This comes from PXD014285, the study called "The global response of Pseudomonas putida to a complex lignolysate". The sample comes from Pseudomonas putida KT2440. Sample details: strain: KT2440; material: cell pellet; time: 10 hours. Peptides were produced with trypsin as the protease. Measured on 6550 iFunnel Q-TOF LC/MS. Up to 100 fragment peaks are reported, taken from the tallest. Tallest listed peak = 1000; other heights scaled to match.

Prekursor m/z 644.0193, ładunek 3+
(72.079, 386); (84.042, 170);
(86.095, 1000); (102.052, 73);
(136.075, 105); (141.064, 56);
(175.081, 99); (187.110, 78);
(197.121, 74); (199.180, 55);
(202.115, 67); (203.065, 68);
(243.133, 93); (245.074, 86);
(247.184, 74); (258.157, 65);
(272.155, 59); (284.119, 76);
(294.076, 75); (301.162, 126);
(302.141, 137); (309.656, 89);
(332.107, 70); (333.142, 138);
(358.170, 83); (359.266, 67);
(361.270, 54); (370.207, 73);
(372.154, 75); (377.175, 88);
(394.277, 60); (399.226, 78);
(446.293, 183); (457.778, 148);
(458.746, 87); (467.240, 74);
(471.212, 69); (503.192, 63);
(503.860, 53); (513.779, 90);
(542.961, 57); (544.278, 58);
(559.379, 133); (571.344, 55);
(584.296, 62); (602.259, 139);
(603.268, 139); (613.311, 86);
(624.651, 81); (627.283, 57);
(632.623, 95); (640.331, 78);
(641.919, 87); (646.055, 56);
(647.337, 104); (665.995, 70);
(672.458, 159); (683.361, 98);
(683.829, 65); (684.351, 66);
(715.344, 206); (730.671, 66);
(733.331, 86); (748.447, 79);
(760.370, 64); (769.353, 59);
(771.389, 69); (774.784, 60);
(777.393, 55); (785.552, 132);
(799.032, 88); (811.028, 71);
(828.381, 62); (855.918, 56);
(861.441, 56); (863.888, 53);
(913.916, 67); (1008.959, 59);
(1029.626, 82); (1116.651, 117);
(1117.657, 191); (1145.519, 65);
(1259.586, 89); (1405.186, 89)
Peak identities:
mz,ion
359.266,y3
446.293,y4
559.379,y5
672.458,y6
785.552,y7
1029.626,y9
1116.651,y10
602.259,b6
715.344,b7
1145.519,b11
748.447,y14-H2O++
332.107,internal SDE
370.207,internal AGQL
72.079,imm V
86.095,imm L/I
Potential peptides:
* VMDAGQLVSDELIISLVK (confidence 99%)
PTMs: none
Elemental formula: C85H148N20O28S
Monoisotopic mass: 1929.0493 Da
Precursor error: -6.8 ppm
Bonds covered: 9 of 17
Neutral mass: 1929.036 Da
Order not fixed by the main ion series: V1-Q6, D10-E11, L16-K18